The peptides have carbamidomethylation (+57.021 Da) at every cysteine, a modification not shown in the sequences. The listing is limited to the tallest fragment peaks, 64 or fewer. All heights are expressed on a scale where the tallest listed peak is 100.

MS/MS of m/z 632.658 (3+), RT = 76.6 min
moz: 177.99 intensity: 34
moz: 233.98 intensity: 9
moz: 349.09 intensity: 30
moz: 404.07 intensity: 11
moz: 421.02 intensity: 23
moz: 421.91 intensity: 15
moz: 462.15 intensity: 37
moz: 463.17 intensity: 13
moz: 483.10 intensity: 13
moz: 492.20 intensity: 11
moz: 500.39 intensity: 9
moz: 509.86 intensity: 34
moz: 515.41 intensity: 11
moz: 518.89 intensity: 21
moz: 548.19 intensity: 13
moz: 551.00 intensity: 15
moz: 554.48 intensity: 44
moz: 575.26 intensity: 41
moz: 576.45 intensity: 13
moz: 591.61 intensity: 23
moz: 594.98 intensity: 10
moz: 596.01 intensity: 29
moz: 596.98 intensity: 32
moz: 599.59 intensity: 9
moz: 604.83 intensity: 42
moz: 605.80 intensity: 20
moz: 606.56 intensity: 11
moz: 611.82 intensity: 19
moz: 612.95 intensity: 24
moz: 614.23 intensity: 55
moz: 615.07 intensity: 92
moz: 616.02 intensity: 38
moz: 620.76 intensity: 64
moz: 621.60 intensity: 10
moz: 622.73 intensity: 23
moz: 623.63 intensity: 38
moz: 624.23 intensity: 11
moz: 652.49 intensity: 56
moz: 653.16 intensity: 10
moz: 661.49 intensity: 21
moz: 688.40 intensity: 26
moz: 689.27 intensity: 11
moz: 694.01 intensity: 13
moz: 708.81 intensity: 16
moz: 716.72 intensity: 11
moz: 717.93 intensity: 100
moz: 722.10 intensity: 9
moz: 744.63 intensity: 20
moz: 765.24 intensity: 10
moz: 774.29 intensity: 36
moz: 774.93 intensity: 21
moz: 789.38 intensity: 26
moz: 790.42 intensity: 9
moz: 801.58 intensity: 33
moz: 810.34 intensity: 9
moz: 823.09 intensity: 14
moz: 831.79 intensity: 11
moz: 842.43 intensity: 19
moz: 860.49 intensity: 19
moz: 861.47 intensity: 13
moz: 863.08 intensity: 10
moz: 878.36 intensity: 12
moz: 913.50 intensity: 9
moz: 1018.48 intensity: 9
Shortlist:
1. FENTSDALSAATLLIDSK, 0.70
2. FENTSDALSAATLIIDSK, 0.25
Mass alone cannot separate the I and L versions.
Matched peaks, assuming the first: 233.98 (y2) | 349.09 (y3) | 462.15 (y4) | 463.17 (y4 M+1) | 483.10 (b9++) | 492.20 (b4) | 509.86 (y10++) | 518.89 (b10++) | 554.48 (b11++) | 575.26 (y5) | 576.45 (y5 M+1) | 604.83 (b12++) | 652.49 (b13-H2O++) | 661.49 (b13++) | 688.40 (y6) | 689.27 (y6 M+1) | 708.81 (b14-H2O++) | 717.93 (b14++) | 765.24 (b7) | 774.29 (b15++) | 789.38 (y7) | 790.42 (y7 M+1) | 810.34 (y16++) | 831.79 (b16++) | 842.43 (y8-H2O) | 860.49 (y8) | 861.47 (y8 M+1) | 878.36 (b8) | 913.50 (y9-H2O) | 1018.48 (y10)

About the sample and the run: Proteolytic enzyme: trypsin. The method of fragmentation was CID. Low-resolution MS/MS; allow 0.5 m/z on fragment masses.